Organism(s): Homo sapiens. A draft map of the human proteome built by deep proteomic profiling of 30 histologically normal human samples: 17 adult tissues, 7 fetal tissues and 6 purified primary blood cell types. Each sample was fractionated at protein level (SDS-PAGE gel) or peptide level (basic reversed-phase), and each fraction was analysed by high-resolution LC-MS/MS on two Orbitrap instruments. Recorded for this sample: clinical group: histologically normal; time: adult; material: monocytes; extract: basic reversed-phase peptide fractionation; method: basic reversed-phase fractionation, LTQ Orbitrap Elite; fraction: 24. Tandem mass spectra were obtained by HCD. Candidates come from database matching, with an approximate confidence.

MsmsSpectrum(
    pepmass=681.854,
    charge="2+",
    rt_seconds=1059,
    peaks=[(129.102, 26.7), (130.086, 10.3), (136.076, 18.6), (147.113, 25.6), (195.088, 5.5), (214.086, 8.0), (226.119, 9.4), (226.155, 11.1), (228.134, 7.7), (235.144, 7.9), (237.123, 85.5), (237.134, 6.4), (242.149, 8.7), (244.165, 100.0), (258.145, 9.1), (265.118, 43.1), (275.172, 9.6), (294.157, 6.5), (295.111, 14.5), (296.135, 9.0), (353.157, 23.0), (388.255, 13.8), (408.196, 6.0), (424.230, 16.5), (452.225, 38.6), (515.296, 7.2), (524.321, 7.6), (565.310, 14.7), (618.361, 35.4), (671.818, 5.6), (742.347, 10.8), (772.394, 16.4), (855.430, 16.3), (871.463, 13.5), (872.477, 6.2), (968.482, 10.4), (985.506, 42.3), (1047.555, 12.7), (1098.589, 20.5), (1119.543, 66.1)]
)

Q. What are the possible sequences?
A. TYINVQERDPK
How sure: confident

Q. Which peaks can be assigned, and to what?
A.
129.102: y(1)-H2O
130.086: y(1)-NH3
136.076: immonium Y
147.113: y(1)
226.155: y(2)-H2O
228.134: IN internal
237.123: a(2)
244.165: y(2)
265.118: b(2)
515.296: y(4)
772.394: y(6)
871.463: y(7)
968.482: y(8)-NH3
985.506: y(8)
1098.589: y(9)
1119.543: b(9)

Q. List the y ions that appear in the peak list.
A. y1, y2, y4, y6, y7, y8 and y9.

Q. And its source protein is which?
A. RANBP2-like and GRIP domain-containing protein 5/6 (RGPD5, Q99666), residues 51 to 61; the same sequence is also encoded elsewhere (other genes: 2).

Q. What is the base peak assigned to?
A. m/z 244.165 = y(2); the last 2 residues (PK), charge 1+.

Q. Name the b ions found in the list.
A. b2 and b9.